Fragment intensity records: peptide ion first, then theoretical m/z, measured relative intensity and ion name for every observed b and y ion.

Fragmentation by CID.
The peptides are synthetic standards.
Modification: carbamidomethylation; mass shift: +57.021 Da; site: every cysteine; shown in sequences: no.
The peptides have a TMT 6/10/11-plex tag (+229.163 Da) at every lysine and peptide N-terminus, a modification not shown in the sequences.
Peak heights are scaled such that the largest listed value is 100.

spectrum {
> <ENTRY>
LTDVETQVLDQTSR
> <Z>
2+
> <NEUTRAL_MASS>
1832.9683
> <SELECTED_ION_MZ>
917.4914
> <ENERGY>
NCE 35
559.329	100 b3+
1275.654	70 y11+
1343.726	58 b10+
491.257	52 y4+
787.440	31 b5+
1047.543	31 y9+
1176.585	28 y10+
1491.729	28 y13+
658.397	23 b4+
1016.546	21 b7+
473.751	18 y8++
1228.699	18 b9+
343.254	17 b1+
1115.615	17 b8+
719.368	12 y6+
1390.681	11 y12+
818.437	10 y7+
606.284	9 y5+
888.488	9 b6+
946.495	8 y8+
444.302	6 b2+
363.199	4 y3+
1471.784	4 b11+
588.796	3 y10++
1659.864	3 b13+
}

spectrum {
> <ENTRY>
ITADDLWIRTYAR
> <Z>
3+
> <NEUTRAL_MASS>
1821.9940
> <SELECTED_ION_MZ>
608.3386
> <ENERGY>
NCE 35
539.811	100 y8++
745.393	51 b5+
630.366	21 b4+
597.325	18 y9++
824.948	10 b12++
740.881	9 y12++
858.477	8 b6+
789.430	6 b11++
343.254	4 b1+
510.267	4 y4+
483.269	2 y7++
515.339	2 b3+
657.374	2 b9++
1044.556	2 b7+
175.119	1 y1+
409.219	1 y3+
444.302	1 b2+
654.838	1 y10++
690.357	1 y11++
707.898	1 b10++
}

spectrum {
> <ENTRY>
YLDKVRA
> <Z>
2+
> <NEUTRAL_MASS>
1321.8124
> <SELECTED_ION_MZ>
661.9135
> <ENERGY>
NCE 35
617.390	100 b6++
621.345	90 b3+
702.482	75 y4+
351.745	17 y4++
930.593	16 y6+
465.800	13 y6++
393.234	12 b1+
817.509	10 y5+
539.339	8 b5++
489.805	7 b4++
506.318	7 b2+
1077.671	4 b5+
978.602	3 b4+
345.224	2 y3+
409.258	2 y5++
}

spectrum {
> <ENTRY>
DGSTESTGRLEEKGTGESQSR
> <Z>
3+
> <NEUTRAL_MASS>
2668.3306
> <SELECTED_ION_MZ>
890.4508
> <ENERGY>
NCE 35
976.006	100 y16++
1163.078	77 y20++
1097.055	74 b17++
477.242	68 y4+
1248.117	64 b20++
719.341	61 b5+
746.360	58 b12++
1178.633	58 y9+
345.197	45 b1+
881.966	42 y14++
654.341	39 y10++
681.839	39 b11++
590.298	26 b4+
1032.534	26 b16++
1307.675	26 y10+
853.455	23 y13++
764.353	19 y7+
821.375	19 y8+
924.989	19 b13++
1204.601	19 b19++
560.775	16 b9++
806.373	16 b6+
1091.051	16 y18++
1134.567	16 y19++
907.421	13 b7+
932.490	13 y15++
1040.527	13 y17++
1140.571	13 b18++
489.251	10 b3+
606.284	10 y5+
617.317	10 b10++
663.306	10 y6+
1233.627	10 b10+
1362.670	10 b11+
1549.802	10 y12+
953.500	6 b14++
1120.543	6 b9+
1436.718	6 y11+
1491.712	6 b12+
390.210	3 y3+
411.191	3 y8++
}

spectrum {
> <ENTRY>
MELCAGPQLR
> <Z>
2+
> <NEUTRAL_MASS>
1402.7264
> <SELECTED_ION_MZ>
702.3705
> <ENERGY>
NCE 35
914.488	100 y8+
490.253	95 b2+
891.427	95 b6+
834.405	60 b5+
801.404	52 y7+
1043.530	50 y9+
763.368	49 b4+
603.337	44 b3+
641.373	38 y6+
1116.538	32 b8+
361.211	31 b1+
1229.622	31 b9+
570.336	27 y5+
513.314	14 y4+
416.262	13 y3+
988.479	11 b7+
288.203	10 y2+
457.747	4 y8++
321.190	3 y6++
285.672	2 y5++
522.269	2 y9++
}

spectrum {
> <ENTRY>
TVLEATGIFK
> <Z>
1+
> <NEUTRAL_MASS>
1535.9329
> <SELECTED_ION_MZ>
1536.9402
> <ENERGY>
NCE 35
1014.603	100 b8+
901.519	75 b7+
1161.672	65 b9+
865.534	47 y6+
672.413	44 b4+
844.498	35 b6+
743.450	33 b5+
693.450	29 y4+
794.497	29 y5+
523.344	27 y2+
1107.661	26 y8+
994.577	22 y7+
1206.729	18 y9+
543.370	14 b3+
636.428	11 y3+
430.286	2 b2+
}

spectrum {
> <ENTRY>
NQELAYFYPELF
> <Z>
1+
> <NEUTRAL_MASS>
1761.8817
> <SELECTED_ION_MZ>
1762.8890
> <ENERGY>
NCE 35
1258.631	100 b8+
1095.567	70 b7+
948.499	48 b6+
785.435	32 b5+
1597.810	22 b11+
714.398	16 b4+
1484.726	13 b10+
601.314	10 b3+
1355.683	1 b9+
}

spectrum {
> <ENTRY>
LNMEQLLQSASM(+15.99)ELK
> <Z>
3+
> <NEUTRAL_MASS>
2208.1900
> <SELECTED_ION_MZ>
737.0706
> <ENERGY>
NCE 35
376.276	100 y1+
852.470	54 y5+
489.360	52 y2+
618.402	30 y3+
765.438	19 y4+
1071.607	18 b7+
1199.666	17 b8+
505.773	15 y7++
958.523	15 b6+
1010.539	14 y7+
343.254	13 b1+
717.380	12 b4+
682.886	11 y10++
845.439	9 b5+
923.507	9 y6+
426.739	8 y5++
1357.735	8 b10+
569.802	7 y8++
626.344	6 y9++
1138.598	6 y8+
588.338	5 b3+
811.437	5 y12++
462.257	4 y6++
876.957	4 y13++
933.979	4 y14++
1286.698	4 b9+
457.297	3 b2+
1444.767	3 b11+
383.223	2 y4++
}

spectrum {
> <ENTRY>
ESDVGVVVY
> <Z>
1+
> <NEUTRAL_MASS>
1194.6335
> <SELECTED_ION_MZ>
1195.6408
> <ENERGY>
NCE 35
915.498	100 b7+
1014.567	86 b8+
816.430	82 b6+
561.272	42 b3+
717.362	38 b5+
660.340	19 b4+
359.213	2 b1+
446.245	2 b2+
}

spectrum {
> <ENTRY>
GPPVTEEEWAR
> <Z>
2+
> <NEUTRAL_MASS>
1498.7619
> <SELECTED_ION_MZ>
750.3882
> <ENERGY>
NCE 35
1068.541	100 b8+
607.296	95 y10++
1213.585	69 y10+
432.235	65 y3+
561.278	65 y4+
939.498	60 b7+
690.321	53 y5+
810.456	53 b6+
287.192	42 b1+
580.366	35 b4+
1325.657	30 b10+
920.411	23 y7+
1116.532	22 y9+
681.413	20 b5+
1254.620	17 b9+
558.770	8 y9++
819.363	7 y6+
384.244	6 b2+
1019.479	6 y8+
246.156	2 y2+
481.297	1 b3+
}

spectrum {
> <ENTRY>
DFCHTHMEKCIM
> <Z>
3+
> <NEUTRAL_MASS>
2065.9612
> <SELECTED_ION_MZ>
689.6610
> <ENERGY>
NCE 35
639.814	100 y8++
644.276	30 b8++
589.290	26 y7++
909.474	25 y5+
1040.514	25 y6+
514.234	24 b6++
789.355	17 b4+
780.431	14 y4+
890.403	13 b5+
652.296	11 b3+
579.755	10 b7++
345.197	9 b1+
861.893	9 y11++
492.266	6 b2+
822.905	6 b9++
423.173	5 y3+
445.705	5 b5++
1177.573	5 y7+
788.359	3 y10++
395.181	2 b4++
708.343	2 y9++
520.761	1 y6++
1027.462	1 b6+
}